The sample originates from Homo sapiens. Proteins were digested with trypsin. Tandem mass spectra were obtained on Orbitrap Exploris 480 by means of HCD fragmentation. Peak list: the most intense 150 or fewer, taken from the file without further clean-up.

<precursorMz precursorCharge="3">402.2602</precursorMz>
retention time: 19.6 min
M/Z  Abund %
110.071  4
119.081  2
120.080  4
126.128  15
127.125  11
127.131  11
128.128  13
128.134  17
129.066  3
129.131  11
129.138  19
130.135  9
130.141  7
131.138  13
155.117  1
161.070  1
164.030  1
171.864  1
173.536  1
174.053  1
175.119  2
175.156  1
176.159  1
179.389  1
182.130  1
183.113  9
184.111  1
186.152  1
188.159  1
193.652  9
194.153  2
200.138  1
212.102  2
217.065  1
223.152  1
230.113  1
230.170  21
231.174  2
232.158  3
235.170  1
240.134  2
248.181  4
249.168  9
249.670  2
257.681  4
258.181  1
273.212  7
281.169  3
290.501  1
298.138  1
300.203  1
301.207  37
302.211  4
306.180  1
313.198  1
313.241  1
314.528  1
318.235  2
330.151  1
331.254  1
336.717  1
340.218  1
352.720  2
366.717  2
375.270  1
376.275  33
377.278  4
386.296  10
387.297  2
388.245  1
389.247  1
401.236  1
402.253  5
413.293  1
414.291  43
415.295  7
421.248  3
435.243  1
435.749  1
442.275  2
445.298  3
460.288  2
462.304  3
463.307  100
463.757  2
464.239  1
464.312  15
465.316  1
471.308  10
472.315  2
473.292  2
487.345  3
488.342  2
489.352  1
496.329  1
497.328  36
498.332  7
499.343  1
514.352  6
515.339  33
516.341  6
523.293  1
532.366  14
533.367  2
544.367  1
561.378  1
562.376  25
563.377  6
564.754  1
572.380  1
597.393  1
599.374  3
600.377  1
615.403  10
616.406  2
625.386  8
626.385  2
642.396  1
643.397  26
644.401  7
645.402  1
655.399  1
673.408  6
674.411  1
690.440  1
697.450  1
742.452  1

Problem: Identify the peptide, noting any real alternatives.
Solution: [+229.1629]-AITQVSK[+229.1629]
Posterior probability: 98%

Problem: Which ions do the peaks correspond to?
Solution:
reporter	126.128
reporter	127.125
reporter	127.131
reporter	128.128
reporter	128.134
reporter	129.131
reporter	129.138
reporter	130.135
reporter	130.141
reporter	131.138
int TQ-H2O	212.102
y2-H2O++	223.152
int TQ	230.113
whole tag	230.170
whole tag 13C	231.174
y2++	232.158
a1	273.212
b1	301.207
b1 13C	302.211
y4-H2O++	336.717
y1	376.275
y1 13C	377.278
a2	386.296
a2 13C	387.297
b2	414.291
b2 13C	415.295
y2-H2O	445.298
y2	463.307
y2 13C	464.312
y2 13C2	465.316
a3	487.345
b3-H2O	497.328
b3-H2O 13C	498.332
b3	515.339
b3 13C	516.341
y3-H2O	544.367
y3	562.376
y3 13C	563.377
a4	615.403
a4 13C	616.406
b4-H2O	625.386
b4-H2O 13C	626.385
b4	643.397
b4 13C	644.401
b4 13C2	645.402
y4-NH3	673.408
y4-NH3 13C	674.411
y4	690.440

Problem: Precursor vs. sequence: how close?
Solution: The error is -0.4 ppm relative to the theoretical m/z of 402.2604.